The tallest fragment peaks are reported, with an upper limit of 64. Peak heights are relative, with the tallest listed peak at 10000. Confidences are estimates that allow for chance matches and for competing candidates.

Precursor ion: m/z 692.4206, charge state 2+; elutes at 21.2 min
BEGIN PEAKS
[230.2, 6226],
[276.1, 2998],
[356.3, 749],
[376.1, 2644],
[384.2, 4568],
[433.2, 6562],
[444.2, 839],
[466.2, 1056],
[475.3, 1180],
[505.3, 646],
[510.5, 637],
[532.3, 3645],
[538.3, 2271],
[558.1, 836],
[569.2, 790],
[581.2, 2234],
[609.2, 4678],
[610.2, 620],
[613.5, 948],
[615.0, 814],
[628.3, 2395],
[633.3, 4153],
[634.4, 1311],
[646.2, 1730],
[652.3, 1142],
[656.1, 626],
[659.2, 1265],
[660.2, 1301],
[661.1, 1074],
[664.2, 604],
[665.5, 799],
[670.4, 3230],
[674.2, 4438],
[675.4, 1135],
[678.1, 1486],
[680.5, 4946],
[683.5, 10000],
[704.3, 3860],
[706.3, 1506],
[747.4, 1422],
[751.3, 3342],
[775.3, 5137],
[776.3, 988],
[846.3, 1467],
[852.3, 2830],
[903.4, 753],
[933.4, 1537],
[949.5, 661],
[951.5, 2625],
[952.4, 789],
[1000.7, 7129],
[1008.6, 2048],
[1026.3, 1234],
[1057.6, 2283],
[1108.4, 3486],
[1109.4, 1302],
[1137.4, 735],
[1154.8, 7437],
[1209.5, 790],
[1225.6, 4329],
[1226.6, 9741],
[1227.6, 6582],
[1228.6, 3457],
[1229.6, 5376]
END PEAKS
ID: (tmt)-PGPGAAATVGK(tmt) 0.99
Elemental formula: C56[13C]8H108N14[15N]2O17 | Mass error: -1.5 ppm | Backbone bonds with an ion: 10 of 10 | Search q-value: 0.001 | Precursor neutral mass: 1382.827 Da
Peak labels: 356.3 [a2], 376.1 [y1], 384.2 [b2], 433.2 [y2], 532.3 [y3], 538.3 [b4], 581.2 [a5], 609.2 [b5], 610.2 [b5 M+1], 633.3 [y4], 634.4 [y4 M+1], 680.5 [b6], 683.5 [prec-H2O^2], 704.3 [y5], 751.3 [b7], 775.3 [y6], 776.3 [y6 M+1], 846.3 [y7], 852.3 [b8], 903.4 [y8], 933.4 [b9-H2O], 951.5 [b9], 952.4 [b9 M+1], 1000.7 [y9], 1008.6 [b10], 1057.6 [y10]

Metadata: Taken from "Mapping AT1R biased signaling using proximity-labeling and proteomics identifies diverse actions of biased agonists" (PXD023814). Sample: Homo sapiens. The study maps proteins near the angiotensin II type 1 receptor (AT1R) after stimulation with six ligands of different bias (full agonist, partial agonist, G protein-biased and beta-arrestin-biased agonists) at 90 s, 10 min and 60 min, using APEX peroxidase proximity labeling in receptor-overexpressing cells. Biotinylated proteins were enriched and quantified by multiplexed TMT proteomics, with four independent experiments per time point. Recorded for this sample: material: cells (streptavidin-enriched proximity-labeled proteins); genotype: doxycycline-inducible AT1R-APEX overexpression; extract: biotin-streptavidin enrichment; method: TMT multiplexed labeling, Orbitrap. The digesting enzyme was trypsin. Dissociation method: CID. Expect fragment mass errors of up to 0.5 m/z.